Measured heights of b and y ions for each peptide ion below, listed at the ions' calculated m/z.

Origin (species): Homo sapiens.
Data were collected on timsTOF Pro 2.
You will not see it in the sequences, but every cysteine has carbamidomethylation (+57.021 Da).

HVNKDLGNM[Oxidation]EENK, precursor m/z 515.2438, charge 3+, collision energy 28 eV
(390.6633,95) y(6)++
(519.2409,96) y(4)
(594.2994,72) b(5)
(699.3093,14) b(12)++
(703.8326,95) y(12)++
(707.3835,86) b(6)
(764.4050,68) b(7)
(837.3407,39) y(7)
(878.4479,100) b(8)

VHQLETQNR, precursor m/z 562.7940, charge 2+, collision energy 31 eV
(237.1346,75) b(2)
(365.1932,85) b(3)
(478.2773,100) b(4)
(607.3198,47) b(5)
(647.3107,46) y(5)
(760.3948,74) y(6)
(888.4534,50) y(7)
(1025.5123,48) y(8)

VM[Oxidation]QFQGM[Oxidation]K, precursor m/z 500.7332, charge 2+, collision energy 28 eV
(294.1482,100) y(2)
(351.1697,48) y(3)
(479.2282,66) y(4)
(522.2381,55) b(4)
(626.2966,66) y(5)
(650.2966,25) b(5)
(754.3552,33) y(6)
(854.3535,50) b(7)
(901.3906,44) y(7)

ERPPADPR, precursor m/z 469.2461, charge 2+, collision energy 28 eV
(272.1717,68) y(2)
(383.2037,21) b(3)
(551.2936,20) b(5)
(652.3413,17) y(6)
(666.3206,100) b(6)

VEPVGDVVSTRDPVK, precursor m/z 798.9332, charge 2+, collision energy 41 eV
(343.2340,100) y(3)
(802.4418,93) y(7)
(901.5101,77) y(8)
(1000.5786,39) y(9)
(1115.6055,94) y(10)
(1172.6270,72) y(11)
(1254.6324,51) b(12)
(1271.6954,74) y(12)
(1497.7908,69) y(14)

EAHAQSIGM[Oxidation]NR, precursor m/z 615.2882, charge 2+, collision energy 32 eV
(409.1830,84) b(4)
(436.1973,100) y(3)
(606.3028,59) y(5)
(624.2736,75) b(6)
(693.3348,92) y(6)
(737.3577,41) b(7)
(821.3934,69) y(7)
(892.4305,97) y(8)

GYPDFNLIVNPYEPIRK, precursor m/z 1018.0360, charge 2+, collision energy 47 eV
(513.3508,82) y(4)
(580.2402,45) b(5)
(694.2831,67) b(6)
(902.5094,68) y(7)
(920.4512,77) b(8)
(1016.5524,100) y(8)
(1019.5197,63) b(9)
(1115.6207,93) y(9)
(1228.7048,42) y(10)
(1522.7213,9) b(13)

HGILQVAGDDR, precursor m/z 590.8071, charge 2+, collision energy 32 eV
(290.1459,82) y(2)
(533.2314,60) y(5)
(632.2998,70) y(6)
(648.3828,56) b(6)
(760.3584,43) y(7)
(873.4424,52) y(8)
(891.4683,97) b(9)
(986.5266,48) y(9)
(1043.5480,100) y(10)

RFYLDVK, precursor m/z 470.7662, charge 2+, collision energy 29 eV
(246.1812,17) y(2)
(304.1768,11) b(2)
(467.2401,19) b(3)
(474.2922,15) y(4)
(580.3242,15) b(4)
(637.3555,20) y(5)
(695.3511,100) b(5)
(784.4240,13) y(6)
(794.4196,17) b(6)